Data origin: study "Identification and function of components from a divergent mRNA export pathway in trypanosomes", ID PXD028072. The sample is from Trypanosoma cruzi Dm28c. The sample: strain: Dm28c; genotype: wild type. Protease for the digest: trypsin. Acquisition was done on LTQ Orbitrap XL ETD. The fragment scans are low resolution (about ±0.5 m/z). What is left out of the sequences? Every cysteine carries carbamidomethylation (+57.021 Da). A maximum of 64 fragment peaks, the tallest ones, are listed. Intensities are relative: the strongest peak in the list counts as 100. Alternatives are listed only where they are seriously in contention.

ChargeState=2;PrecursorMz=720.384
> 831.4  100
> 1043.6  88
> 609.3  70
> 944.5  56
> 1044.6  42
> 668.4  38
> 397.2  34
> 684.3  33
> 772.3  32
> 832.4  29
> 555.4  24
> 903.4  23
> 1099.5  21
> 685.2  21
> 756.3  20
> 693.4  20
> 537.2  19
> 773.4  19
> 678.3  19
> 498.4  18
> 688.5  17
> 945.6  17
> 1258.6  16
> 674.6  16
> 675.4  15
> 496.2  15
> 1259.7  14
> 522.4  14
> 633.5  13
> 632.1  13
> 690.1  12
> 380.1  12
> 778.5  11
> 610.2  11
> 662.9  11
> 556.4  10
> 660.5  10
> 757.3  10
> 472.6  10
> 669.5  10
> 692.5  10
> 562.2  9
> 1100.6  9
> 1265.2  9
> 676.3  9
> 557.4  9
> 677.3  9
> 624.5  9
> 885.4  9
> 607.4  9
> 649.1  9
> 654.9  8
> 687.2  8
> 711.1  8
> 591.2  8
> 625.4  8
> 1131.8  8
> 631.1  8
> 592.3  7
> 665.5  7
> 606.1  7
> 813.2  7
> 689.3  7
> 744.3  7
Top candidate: IVGAPVMYLVSQY
Assignment confidence: 0.99
Theoretical neutral mass: 1438.7530 Da | Bond coverage: 7 of 12 | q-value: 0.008 | Taxon: Trypanosoma cruzi | Termini: one end was not made by the enzyme | Residues the ladder does not order: I1-A4, P5-V6, S11-Q12
Interpreted peaks:
> 831.4  100 (b8)
> 1043.6  88 (b10)
> 609.3  70 (y5)
> 944.5  56 (b9)
> 1044.6  42 (b10 isotope)
> 668.4  38 (b7)
> 397.2  34 (y3)
> 684.3  33 (?)
> 772.3  32 (y6)
> 832.4  29 (b8 isotope)
> 555.4  24 (?)
> 903.4  23 (y7)
> 1099.5  21 (y9)
> 685.2  21 (?)
> 756.3  20 (?)
> 693.4  20 (?)
> 537.2  19 (b6)
> 773.4  19 (y6 isotope)
> 678.3  19 (?)
> 498.4  18 (?)
> 688.5  17 (?)
> 945.6  17 (b9 isotope)
> 1258.6  16 (b12)
> 674.6  16 (?)
> 675.4  15 (?)
> 496.2  15 (y4)
> 1259.7  14 (b12 isotope)
> 522.4  14 (?)
> 633.5  13 (?)
> 632.1  13 (?)
> 690.1  12 (?)
> 380.1  12 (y3-NH3)
> 778.5  11 (?)
> 610.2  11 (y5 isotope)
> 662.9  11 (?)
> 556.4  10 (?)
> 660.5  10 (?)
> 757.3  10 (?)
> 472.6  10 (?)
> 669.5  10 (b7 isotope)
> 692.5  10 (?)
> 562.2  9 (?)
> 1100.6  9 (y9 isotope)
> 1265.2  9 (?)
> 676.3  9 (?)
> 557.4  9 (?)
> 677.3  9 (?)
> 624.5  9 (?)
> 885.4  9 (y7-H2O)
> 607.4  9 (?)
> 649.1  9 (?)
> 654.9  8 (?)
> 687.2  8 (?)
> 711.1  8 (?)
> 591.2  8 (?)
> 625.4  8 (?)
> 1131.8  8 (?)
> 631.1  8 (?)
> 592.3  7 (?)
> 665.5  7 (?)
> 606.1  7 (?)
> 813.2  7 (?)
> 689.3  7 (?)
> 744.3  7 (?)